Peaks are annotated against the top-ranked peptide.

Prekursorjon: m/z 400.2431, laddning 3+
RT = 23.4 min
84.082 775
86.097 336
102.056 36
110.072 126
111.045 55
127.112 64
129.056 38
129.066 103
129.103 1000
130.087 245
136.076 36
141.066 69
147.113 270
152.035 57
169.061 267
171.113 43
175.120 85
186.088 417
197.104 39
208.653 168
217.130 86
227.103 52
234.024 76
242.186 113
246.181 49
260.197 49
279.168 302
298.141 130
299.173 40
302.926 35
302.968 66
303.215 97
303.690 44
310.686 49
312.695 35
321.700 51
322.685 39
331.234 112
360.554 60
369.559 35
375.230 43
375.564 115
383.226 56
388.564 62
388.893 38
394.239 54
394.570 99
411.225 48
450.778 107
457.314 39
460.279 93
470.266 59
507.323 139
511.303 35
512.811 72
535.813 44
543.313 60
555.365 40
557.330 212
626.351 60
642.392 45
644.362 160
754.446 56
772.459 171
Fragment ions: 147.113 (y1+ +K); 260.197 (y2+ +L); 331.234 (y3+ +A); 460.279 (y4+ +E); 557.330 (y5+ +P); 279.168 (y5++); 644.362 (y6+ +S); 322.685 (y6++); 772.459 (y7+ +K); 450.778 (y8++ +K); 507.323 (y9++ +L); 186.088 (b2+ +GQ); 299.173 (b3+ +L); 555.365 (b5+ +KK); 642.392 (b6+ +S); 321.700 (b6++); 470.266 (b9++ +PEA); 129.103 (y1-H2O+); 130.087 (y1-NH3+); 242.186 (y2-H2O+); 626.351 (y6-H2O+); 754.446 (y7-H2O+); 169.061 (b2-NH3+); 312.695 (b6-H2O++); 394.239 (p-H2O+++); 394.570 (p-NH3+++); 227.103 (internal PE); 298.141 (internal PEA); 411.225 (internal PEAL); 457.314 (internal LKKS); 84.082 (imm. K-NH3); 86.097 (imm. L/I); 102.056 (imm. E)
Candidate: GQLKKSPEALK
Posterior probability: 0.99
Lower-ranked matches: none in contention
Chemical formula: C53H95N15O16
Calculated monoisotopic mass: 1197.7081 Da
Error: -0.5 ppm
Matched intensity: 74%
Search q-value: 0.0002
Source protein: Histone acetyltransferase KAT6A (KAT6A, Q92794)
Order taken from the database: G1-Q2

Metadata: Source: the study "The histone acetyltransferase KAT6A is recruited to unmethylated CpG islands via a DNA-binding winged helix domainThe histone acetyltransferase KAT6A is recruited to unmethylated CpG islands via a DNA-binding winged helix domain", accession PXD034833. Source organism: Homo sapiens. Sample details: strain: HEK293; material: cells; extract: FLAG immunoprecipitation. Digestion enzyme: trypsin. The instrument in this experiment was Q Exactive HF; ions were fragmented by HCD.